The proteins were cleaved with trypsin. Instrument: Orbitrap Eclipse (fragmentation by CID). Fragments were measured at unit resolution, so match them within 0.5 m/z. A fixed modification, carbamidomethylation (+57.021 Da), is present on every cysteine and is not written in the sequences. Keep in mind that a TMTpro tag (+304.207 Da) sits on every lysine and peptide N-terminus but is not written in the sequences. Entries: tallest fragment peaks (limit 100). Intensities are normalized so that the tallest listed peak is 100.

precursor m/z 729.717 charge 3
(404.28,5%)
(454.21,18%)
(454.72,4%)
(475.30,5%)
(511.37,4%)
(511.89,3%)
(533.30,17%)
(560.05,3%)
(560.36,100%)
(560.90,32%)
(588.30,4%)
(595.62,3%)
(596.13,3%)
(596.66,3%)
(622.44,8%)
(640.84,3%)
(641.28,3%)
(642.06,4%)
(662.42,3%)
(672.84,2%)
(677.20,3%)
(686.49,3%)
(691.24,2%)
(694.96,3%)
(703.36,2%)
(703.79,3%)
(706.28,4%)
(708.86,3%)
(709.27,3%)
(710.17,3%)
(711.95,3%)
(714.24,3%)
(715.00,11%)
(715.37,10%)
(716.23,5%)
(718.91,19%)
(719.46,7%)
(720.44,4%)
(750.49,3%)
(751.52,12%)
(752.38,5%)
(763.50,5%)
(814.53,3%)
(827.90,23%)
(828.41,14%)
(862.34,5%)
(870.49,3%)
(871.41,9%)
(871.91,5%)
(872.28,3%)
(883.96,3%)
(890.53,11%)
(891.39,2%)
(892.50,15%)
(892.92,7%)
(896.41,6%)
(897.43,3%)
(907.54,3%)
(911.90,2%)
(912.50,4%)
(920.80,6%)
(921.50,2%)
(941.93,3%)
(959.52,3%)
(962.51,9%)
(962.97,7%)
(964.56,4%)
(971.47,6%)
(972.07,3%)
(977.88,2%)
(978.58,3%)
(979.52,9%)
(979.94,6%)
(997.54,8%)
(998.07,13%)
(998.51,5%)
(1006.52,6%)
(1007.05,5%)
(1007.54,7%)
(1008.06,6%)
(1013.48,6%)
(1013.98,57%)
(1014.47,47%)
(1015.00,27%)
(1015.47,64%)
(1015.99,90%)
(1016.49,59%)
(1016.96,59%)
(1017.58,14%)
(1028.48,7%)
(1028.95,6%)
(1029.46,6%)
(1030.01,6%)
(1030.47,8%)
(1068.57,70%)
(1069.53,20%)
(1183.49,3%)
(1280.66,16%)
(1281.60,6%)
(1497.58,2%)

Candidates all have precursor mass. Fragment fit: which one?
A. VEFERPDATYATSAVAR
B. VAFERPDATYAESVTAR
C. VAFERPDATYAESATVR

B, sequence VAFERPDATYAESVTAR. Ion matches (b and y): 7 for A, 24 for B and 22 for C.

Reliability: firm
Annotated peaks: 404.28 (b1), 454.21 (b5²⁺), 475.30 (b2), 533.30 (y5), 560.36 (b7²⁺), 622.44 (b3), 640.84 (y12²⁺), 662.42 (y6), 715.37 (y7-H2O), 716.23 (y7-H2O iso1), 718.91 (y13²⁺ or b10-H2O²⁺), 751.52 (b4), 752.38 (b4 iso1), 827.90 (b12²⁺), 871.41 (b13²⁺), 890.53 (b5-NH3), 891.39 (b5-NH3 iso1), 892.50 (y16²⁺), 896.41 (y8), 897.43 (y8 iso1), 907.54 (b5), 962.51 (b15-H2O²⁺), 979.52 (y9-H2O), 997.54 (y9), 998.07 (b16-H2O²⁺), 1068.57 (y10), 1069.53 (y10 iso1), 1183.49 (y11), 1280.66 (y12), 1281.60 (y12 iso1)